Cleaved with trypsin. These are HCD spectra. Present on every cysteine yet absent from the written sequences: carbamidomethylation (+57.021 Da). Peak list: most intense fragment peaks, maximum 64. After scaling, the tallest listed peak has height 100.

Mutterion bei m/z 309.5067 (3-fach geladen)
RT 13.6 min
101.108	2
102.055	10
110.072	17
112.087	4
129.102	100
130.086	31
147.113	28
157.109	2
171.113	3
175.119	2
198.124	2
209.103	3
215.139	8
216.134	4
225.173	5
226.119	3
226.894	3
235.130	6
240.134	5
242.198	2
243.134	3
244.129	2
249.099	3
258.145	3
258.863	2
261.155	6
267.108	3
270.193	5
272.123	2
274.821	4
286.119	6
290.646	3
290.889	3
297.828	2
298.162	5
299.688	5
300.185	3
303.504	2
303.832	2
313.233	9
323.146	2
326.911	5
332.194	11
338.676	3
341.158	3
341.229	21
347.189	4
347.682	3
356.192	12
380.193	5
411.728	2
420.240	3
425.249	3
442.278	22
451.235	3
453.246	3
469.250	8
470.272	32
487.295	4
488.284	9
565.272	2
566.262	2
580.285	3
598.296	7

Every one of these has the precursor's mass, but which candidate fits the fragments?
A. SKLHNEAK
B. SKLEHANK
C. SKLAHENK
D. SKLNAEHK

B, peptide SKLEHANK. Matched b and y ions: 6 for A, 10 for B, 6 for C and 5 for D.

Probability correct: 99%
Ion assignments: 101.108 (imm(K)), 102.055 (imm(E)), 110.072 (imm(H)), 129.102 (y1-H2O), 130.086 (y1-NH3), 147.113 (y1), 198.124 (b2-H2O), 216.134 (b2), 235.130 (y4^2), 244.129 (y2-NH3), 261.155 (y2), 290.646 (y5-H2O^2), 298.162 (b5^2), 303.504 (precursor-H2O^3), 303.832 (precursor-NH3^3), 323.146 (int(HAN)), 332.194 (y3), 347.189 (y6-H2O^2), 347.682 (y6-NH3^2), 356.192 (y6^2), 380.193 (int(LEH)), 411.728 (y7-NH3^2), 420.240 (y7^2), 469.250 (y4), 580.285 (y5-H2O), 598.296 (y5)